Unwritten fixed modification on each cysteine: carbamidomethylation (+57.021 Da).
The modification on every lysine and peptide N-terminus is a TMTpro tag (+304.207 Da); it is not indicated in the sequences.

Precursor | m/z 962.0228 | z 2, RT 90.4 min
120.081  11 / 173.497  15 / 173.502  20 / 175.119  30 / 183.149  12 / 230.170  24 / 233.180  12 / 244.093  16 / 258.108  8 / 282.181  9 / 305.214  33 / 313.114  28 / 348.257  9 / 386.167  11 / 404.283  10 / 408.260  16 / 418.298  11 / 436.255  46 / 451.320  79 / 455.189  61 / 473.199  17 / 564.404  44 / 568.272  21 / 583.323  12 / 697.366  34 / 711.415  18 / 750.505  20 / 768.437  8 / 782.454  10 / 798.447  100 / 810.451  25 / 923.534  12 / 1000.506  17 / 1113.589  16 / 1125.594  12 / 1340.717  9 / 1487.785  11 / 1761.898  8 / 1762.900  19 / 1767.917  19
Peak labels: 175.119: y(1) | 711.415: y(7) | 798.447: y(8) | 1000.506: y(10) | 1113.589: y(11) | 1340.717: y(13) | 1487.785: y(14) | 436.255: b(1) | 583.323: b(2) | 697.366: b(3) | 810.451: b(4) | 923.534: b(5) | 1125.594: b(7) | 408.260: a(1) | 782.454: a(4) | 282.181: int(PIA) | 120.081: F immonium | 305.214: tag ion
Putative peptide: MFNIISDSPSPIAAR
Probability: 99%
Elemental formula: C79[13C]7H140N20[15N]2O25S | Calculated mass: 1922.0256 Da | Precursor error: +2.8 ppm | Matched intensity: 47% | Bonds covered: 8 of 14 | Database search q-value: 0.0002 | Source protein: Ras GTPase-activating protein 1 (Rasa1, P50904) | Residues: 905-919 | Taxon: Rattus norvegicus | Stretches of unproven order: S6-D7, P9-A14

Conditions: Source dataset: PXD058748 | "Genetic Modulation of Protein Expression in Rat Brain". Taxonomy: Rattus norvegicus. Sample conditions: material: whole brain. Proteins were subjected to digestion with trypsin. The mass spectrometer used was Orbitrap Fusion, with HCD as the fragmentation method.